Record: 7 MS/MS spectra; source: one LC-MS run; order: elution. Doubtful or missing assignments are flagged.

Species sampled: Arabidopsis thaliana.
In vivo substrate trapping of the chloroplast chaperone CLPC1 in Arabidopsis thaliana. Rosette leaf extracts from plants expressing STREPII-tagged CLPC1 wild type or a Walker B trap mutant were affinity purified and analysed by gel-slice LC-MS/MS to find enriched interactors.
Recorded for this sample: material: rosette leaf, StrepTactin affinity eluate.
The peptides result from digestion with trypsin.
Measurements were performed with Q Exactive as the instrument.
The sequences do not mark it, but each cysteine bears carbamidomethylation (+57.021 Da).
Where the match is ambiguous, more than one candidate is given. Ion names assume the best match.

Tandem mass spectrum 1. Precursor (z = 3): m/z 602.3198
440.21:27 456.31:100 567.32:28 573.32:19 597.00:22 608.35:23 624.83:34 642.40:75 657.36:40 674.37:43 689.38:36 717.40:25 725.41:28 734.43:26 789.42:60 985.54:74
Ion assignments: 456.31 [y4] | 642.40 [y5] | 789.42 [y13²⁺] | 674.37 [y11²⁺] | 624.83 [y10²⁺] | 567.32 [y9²⁺] | 440.21 [b4-H2O]
Assignment: QVTEVDKDTFWPIVK
Reliability: fairly high, 90%
Mods: none; Error: -1.7 ppm; Backbone bonds with an ion: 6 of 14

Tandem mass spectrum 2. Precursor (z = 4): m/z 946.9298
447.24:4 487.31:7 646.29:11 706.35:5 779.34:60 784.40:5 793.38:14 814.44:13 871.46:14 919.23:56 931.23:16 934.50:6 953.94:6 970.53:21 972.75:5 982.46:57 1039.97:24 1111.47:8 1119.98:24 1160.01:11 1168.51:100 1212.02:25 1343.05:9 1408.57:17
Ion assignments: 1168.51 [y22²⁺] | 779.34 [y22³⁺] | 982.46 [y19²⁺] | 1212.02 [y23²⁺] | 1039.97 [y20²⁺] | 1119.98 [y21²⁺] | 970.53 [b9] | 871.46 [b8] | 1160.01 [y22-NH3²⁺] | 646.29 [y12²⁺] | 1111.47 [y21-NH3²⁺] | 487.31 [y4] | 953.94 [y18²⁺]
Assignment: TPLGVFQQVMTCSPCN[Deamidated]GTGEISKPCGACSGDGRVR
Reliability: fairly high, 90%
Mods: deamidation on N16; Error: +0.1 ppm; Backbone bonds with an ion: 10 of 34

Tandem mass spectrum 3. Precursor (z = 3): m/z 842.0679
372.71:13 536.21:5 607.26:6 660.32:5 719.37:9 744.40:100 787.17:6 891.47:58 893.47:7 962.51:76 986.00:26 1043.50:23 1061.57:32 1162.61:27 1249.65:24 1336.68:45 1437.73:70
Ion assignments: 744.40 [y6] | 962.51 [y8] | 1437.73 [y13] | 891.47 [y7] | 1336.68 [y12] | 1061.57 [y9] | 1162.61 [y10] | 986.00 [y18²⁺] | 1249.65 [y11] | 1043.50 [y19²⁺] | 372.71 [y6²⁺] | 719.37 [y13²⁺] | 607.26 [b6-H2O] | 660.32 [y12-NH3²⁺] | 536.21 [b5-H2O]
Assignment: FGSFDADFSITSSTVAFPQSEKR
Reliability: fairly high, 90%
Mods: none; Error: -3.9 ppm; Backbone bonds with an ion: 10 of 22

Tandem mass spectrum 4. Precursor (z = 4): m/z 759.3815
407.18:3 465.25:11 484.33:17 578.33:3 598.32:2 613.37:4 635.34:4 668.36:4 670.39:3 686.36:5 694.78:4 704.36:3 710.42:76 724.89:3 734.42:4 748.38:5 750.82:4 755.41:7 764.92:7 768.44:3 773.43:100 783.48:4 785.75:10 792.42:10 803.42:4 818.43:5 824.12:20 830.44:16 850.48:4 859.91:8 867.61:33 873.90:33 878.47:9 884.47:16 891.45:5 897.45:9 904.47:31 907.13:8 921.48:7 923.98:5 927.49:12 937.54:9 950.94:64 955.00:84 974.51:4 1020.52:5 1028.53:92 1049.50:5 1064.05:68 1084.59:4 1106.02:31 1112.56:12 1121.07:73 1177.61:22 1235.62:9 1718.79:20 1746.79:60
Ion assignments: 773.43 [y13²⁺] | 1028.53 [y17²⁺] | 955.00 [y16²⁺] | 1121.07 [y19²⁺] | 1064.05 [y18²⁺] | 904.47 [y15²⁺] | 1177.61 [y20²⁺] | 1112.56 [y19-NH3²⁺] | 764.92 [y13-NH3²⁺] | 974.51 [y8-NH3] | 668.36 [y11²⁺] | 724.89 [y12²⁺]
Assignment: ATTAGYDLNAFTFDPIKESIVSREMTR via the M+1 peak
Reliability: fairly high, 90%
Mods: none; Backbone bonds with an ion: 9 of 26

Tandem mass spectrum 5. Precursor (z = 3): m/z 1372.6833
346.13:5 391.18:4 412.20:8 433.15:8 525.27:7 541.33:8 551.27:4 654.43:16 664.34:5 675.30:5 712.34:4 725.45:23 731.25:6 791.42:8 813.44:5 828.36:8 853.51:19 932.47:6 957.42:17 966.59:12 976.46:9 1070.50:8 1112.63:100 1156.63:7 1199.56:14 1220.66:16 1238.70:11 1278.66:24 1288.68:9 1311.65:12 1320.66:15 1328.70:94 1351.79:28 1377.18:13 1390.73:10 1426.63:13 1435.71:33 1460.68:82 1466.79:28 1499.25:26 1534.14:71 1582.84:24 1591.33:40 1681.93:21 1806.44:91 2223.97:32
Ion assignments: 1112.63 [b21²⁺] | 1328.70 [b25²⁺] | 1460.68 [y15] | 1351.79 [b13] | 725.45 [b7] | 853.51 [b8] | 654.43 [b6] | 1220.66 [b23²⁺] | 966.59 [b9] | 1238.70 [b12] | 541.33 [b5] | 791.42 [b15²⁺] | 346.13 [int EDT] | 391.18 [y4]
Assignment: VLAEKIAQLNSAIDDVSSQLKSEDTPN[Deamidated]GAALSTDEIEATA
Reliability: fairly high, 90%
Mods: deamidation on N27; Error: -0.0 ppm; Backbone bonds with an ion: 12 of 39

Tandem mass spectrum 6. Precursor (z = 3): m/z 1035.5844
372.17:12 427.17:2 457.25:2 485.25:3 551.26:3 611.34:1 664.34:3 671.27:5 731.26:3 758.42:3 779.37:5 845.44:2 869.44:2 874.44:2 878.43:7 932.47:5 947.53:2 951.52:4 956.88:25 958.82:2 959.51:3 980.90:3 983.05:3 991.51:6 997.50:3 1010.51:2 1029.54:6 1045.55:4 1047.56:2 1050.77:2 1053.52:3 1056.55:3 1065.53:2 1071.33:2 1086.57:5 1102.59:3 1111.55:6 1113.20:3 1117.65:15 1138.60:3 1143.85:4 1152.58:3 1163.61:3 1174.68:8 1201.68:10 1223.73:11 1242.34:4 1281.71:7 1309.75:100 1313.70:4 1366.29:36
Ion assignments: 1309.75 [y24²⁺] | 1366.29 [y25²⁺] | 956.88 [y26³⁺] | 1117.65 [y20²⁺] | 372.17 [b3] | 1223.73 [y22²⁺] | 1313.70 [y11] | 983.05 [y17²⁺] | 485.25 [b4] | 869.44 [b8]
Assignment: YAHIGDVIVAVIKEAIPNTPLERSEVIR via the M+2 peak
Reliability: low, 60%

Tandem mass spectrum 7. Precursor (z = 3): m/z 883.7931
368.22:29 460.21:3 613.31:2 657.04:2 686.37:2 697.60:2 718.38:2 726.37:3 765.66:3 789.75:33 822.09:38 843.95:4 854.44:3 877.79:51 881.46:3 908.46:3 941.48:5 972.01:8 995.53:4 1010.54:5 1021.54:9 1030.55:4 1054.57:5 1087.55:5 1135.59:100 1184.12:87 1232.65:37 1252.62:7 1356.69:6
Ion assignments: 1135.59 [y18²⁺] | 1184.12 [y19²⁺] | 877.79 [parent-H2O³⁺] | 1232.65 [y20²⁺] | 789.75 [y19³⁺] | 1021.54 [y16²⁺] | 972.01 [y15²⁺] | 941.48 [y7] | 1054.57 [y8] | 854.44 [y6] | 460.21 [b5-NH3] | 613.31 [y4]
Assignment: QGPPPMVQERFQSIISQLFQYR
Reliability: fairly high, 90%
Mods: none; Error: +1.6 ppm; Backbone bonds with an ion: 9 of 21